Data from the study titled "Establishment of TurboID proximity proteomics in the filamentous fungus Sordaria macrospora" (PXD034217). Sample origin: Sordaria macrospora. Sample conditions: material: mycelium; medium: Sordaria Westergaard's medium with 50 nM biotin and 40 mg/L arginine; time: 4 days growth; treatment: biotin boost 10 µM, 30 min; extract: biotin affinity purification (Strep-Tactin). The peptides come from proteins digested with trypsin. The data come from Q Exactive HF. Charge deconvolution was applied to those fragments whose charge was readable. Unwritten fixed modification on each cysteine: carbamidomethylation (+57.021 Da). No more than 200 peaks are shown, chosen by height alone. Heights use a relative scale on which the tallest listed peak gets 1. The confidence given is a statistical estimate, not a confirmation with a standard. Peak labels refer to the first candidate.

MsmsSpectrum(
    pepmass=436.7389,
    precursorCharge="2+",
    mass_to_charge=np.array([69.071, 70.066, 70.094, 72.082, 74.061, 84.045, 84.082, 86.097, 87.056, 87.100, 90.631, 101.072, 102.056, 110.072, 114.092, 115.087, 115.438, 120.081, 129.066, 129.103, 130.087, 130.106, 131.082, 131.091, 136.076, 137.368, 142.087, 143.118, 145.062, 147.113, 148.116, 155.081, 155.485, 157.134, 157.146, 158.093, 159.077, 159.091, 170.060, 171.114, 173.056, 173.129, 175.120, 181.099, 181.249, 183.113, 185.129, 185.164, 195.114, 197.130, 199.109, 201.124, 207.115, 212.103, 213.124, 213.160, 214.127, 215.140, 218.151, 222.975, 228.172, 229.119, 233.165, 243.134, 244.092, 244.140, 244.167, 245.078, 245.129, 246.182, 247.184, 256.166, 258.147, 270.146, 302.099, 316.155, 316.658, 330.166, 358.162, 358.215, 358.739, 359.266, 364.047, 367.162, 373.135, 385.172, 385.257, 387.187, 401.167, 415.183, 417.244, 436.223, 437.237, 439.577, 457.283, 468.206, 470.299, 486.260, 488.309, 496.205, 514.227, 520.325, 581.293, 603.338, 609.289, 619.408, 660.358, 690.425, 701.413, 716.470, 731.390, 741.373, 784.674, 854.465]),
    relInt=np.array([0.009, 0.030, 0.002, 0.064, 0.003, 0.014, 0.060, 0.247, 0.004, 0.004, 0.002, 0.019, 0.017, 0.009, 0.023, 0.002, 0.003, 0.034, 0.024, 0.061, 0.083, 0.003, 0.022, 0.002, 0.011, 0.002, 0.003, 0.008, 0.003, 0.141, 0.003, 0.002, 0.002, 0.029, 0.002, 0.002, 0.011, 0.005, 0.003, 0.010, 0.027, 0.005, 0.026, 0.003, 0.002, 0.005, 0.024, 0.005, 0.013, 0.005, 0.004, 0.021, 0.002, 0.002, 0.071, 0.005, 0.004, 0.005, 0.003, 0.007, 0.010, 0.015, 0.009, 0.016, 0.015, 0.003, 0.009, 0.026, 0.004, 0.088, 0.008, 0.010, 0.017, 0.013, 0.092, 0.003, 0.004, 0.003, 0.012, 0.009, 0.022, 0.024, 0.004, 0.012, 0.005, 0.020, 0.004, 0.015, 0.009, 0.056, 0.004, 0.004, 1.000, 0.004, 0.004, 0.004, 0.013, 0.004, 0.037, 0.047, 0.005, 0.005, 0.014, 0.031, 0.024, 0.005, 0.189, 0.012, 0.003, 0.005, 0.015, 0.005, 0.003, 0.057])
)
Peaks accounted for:
y1 +K: 147.11
y3 +VI: 359.27
y4 +E: 488.31
y5 +D: 603.34
y6 +Q: 731.39
b1 +[+27.9949]-I: 142.09
b2 +Q: 270.15
b3 +D: 385.17
y1-H2O: 129.10
y1-NH3: 130.09
y4-H2O: 470.30
b3-H2O: 367.16
b4-H2O: 496.21
a1: 114.09
int QDE: 373.14
Imm-V: 72.08
Imm-E-H2O: 84.05
Imm-K-NH3: 84.08
Imm-L/I: 86.10
Imm-Q: 101.07
Imm-E: 102.06
Imm-L/I 13C: 87.10
y1-H2O 13C: 130.11
y1-NH3 13C: 131.09
y1 13C: 148.12
Likeliest peptide: [+27.9949]-IQDEVIK, probability 60%; [+27.9949]-IQDEIVK, probability 25%
The order of two neighbouring residues is in doubt.
Neutral mass: 871.463 Da